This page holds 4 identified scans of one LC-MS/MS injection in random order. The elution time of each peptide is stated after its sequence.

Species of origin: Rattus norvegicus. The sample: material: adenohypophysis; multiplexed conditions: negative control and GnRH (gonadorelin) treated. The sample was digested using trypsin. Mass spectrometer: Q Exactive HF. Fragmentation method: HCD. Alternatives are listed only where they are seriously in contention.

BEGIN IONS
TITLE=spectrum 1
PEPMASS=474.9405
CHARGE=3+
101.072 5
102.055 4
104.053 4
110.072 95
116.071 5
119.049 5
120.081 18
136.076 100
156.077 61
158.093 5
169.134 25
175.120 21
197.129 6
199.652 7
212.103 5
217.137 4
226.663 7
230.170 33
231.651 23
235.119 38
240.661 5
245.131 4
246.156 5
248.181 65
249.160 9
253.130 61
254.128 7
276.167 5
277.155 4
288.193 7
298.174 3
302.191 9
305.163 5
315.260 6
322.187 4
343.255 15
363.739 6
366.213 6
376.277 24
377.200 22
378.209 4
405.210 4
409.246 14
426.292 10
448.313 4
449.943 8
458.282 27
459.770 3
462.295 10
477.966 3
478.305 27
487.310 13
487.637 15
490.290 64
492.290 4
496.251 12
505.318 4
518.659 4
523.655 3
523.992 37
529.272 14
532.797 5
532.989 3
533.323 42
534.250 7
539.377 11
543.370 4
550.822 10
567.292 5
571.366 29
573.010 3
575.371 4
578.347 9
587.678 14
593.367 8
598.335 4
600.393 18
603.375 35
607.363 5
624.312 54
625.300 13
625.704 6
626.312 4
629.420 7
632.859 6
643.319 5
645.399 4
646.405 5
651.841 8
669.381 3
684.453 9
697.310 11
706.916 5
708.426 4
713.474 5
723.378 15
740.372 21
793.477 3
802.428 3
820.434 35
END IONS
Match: (tmt)-M(ox)ILPVGASSFR
Posterior probability: 99%
Not ruled out: none close
Interpreted peaks:
y1 175.120
y2 322.187
y4 496.251
y5 567.292
y6 624.312
y7 723.378
y8 820.434
b1 377.200
b2 490.290
b3 603.375
y1-NH3 158.093
y2-NH3 305.163
y8-H2O 802.428
b2-CH4SO 426.292
b3-CH4SO 539.377
a2 462.295
a3 575.371
Imm-M 104.053
Imm-F 120.081
cleaved tag 230.170
Retention time: 41.5 min

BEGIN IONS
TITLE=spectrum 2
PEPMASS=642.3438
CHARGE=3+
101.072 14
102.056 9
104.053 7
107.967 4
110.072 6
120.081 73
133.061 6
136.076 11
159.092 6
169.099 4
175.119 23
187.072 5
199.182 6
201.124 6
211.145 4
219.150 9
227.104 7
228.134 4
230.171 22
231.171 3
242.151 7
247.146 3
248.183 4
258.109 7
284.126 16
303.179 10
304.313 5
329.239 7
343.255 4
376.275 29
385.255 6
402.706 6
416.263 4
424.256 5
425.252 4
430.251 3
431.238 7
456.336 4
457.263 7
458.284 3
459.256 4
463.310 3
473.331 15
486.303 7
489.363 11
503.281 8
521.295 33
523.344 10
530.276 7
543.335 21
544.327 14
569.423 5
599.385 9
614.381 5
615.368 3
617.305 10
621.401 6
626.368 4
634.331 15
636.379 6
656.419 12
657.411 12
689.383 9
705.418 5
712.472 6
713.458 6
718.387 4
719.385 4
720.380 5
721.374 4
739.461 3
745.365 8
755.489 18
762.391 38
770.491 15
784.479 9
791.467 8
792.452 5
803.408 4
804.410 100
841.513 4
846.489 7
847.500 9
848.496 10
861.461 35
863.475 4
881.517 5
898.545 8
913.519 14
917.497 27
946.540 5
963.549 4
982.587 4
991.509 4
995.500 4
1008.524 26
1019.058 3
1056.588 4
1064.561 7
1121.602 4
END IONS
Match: (tmt)-GFSPADIFVQW(diox)LQR
Posterior probability: 90%
Not ruled out: none close
Interpreted peaks:
y1 175.119
y2 303.179
y3 416.263
y4 634.331
y5 762.391
y6 861.461
y6++ 431.238
y7 1008.524
y8 1121.602
b3 521.295
b5 689.383
b6 804.410
b7 917.497
b8 1064.561
y4-NH3 617.305
y5-NH3 745.365
y7-NH3 991.509
b3-H2O 503.281
internal PA 169.099
internal AD 187.072
internal FV-CO 219.150
internal VQ 228.134
internal LQ 242.151
internal FV 247.146
internal PAD 284.126
Imm-Q 101.072
Imm-F 120.081
Imm-W 159.092
cleaved tag 230.171
Retention time: 56.6 min

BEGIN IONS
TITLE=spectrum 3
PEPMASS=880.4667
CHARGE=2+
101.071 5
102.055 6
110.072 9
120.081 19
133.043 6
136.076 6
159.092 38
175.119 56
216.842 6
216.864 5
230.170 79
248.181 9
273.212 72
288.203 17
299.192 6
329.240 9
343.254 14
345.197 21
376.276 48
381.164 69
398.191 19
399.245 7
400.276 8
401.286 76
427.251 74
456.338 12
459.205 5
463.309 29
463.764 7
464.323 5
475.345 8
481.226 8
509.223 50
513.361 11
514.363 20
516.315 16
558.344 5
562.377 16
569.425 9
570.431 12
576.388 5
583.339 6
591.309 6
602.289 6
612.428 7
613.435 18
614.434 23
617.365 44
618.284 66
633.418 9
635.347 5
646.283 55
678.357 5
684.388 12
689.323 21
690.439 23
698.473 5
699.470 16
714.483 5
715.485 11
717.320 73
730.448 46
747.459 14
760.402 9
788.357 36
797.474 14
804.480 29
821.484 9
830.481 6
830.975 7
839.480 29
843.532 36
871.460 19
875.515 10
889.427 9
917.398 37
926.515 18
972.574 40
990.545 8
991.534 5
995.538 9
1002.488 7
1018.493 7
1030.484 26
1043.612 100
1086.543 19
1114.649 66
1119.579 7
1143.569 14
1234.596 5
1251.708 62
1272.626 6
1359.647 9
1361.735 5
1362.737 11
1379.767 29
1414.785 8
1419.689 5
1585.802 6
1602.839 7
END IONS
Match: (tmt)-C(triox)QHAAEIITDLLR
Posterior probability: 90%
Not ruled out: none close
Interpreted peaks:
y1 175.119
y2 288.203
y3 401.286
y4 516.315
y5 617.365
y6 730.448
y7 843.532
y8 972.574
y9 1043.612
y10 1114.649
y11 1251.708
y12 1379.767
b1 381.164
b2 509.223
b3 646.283
b4 717.320
b5 788.357
b6 917.398
b6++ 459.205
b7 1030.484
b8 1143.569
b10 1359.647
b12 1585.802
y12-NH3 1362.737
a2 481.226
a3 618.284
a4 689.323
a7 1002.488
p-H2O++ 871.460
Imm-Q 101.071
Imm-E 102.055
Imm-H 110.072
cleaved tag 230.170
Retention time: 50.2 min

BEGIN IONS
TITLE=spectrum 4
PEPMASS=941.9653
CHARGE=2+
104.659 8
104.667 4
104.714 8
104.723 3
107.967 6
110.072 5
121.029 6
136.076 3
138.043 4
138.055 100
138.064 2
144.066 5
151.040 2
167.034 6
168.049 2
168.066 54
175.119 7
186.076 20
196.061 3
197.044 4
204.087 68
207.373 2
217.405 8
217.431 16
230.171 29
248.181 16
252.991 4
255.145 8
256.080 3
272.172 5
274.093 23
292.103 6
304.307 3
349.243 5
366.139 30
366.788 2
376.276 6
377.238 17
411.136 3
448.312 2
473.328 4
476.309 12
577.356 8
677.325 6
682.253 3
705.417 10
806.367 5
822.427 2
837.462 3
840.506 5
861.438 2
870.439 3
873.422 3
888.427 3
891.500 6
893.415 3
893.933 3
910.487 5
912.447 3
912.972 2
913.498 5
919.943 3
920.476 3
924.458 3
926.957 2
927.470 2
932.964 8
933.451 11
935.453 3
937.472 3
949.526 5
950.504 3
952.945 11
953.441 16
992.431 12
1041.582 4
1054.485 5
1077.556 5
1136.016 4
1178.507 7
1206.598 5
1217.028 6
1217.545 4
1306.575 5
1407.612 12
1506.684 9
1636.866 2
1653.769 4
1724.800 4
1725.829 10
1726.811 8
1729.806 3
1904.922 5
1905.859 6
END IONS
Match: (tmt)-FVTQWGEESSGSSPR
Posterior probability: 99%
Not ruled out: none close
Interpreted peaks:
y1 175.119
y2 272.172
y7 677.325
y8 806.367
y10 992.431
y11 1178.507
y12 1306.575
y13 1407.612
y14 1506.684
b1 377.238
b2 476.309
b3 577.356
b4 705.417
b5 891.500
b7 1077.556
b8 1206.598
y2-NH3 255.145
a1 349.243
a2 448.312
p-H2O++ 932.964
p-NH3++ 933.451
cleaved tag 230.171
Retention time: 37.9 min